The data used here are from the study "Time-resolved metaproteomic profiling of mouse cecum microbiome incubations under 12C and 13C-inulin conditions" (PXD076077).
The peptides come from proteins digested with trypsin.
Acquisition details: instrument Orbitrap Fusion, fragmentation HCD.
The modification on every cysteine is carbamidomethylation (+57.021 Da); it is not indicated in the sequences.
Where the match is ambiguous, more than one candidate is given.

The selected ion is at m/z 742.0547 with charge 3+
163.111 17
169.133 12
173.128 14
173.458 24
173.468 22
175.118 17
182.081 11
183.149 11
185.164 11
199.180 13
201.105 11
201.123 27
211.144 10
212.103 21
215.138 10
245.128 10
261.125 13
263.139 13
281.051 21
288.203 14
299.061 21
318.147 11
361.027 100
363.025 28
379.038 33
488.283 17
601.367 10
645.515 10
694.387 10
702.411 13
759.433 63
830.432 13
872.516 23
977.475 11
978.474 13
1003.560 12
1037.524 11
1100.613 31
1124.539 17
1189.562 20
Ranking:
1. ASAYGPLGIM[+15.9949]FPMIGTLAELR (99%)
PTMs: oxidation on M10; Chemical formula: C101H162N24O28S2; Error: -0.4 ppm; Share of listed intensity explained: 37%; Cleavages seen: 11 of 20; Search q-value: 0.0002
Annotated peaks: 175.12 is y1; 288.20 is y2; 488.28 is y4; 601.37 is y5; 702.41 is y6; 759.43 is y7; 872.52 is y8; 1003.56 is y9; 1100.61 is y10; 830.43 is b9; 977.48 is b10; 1124.54 is b11; 212.10 is b3-H2O; 318.15 is internal YGP; 978.47 is b10 isotope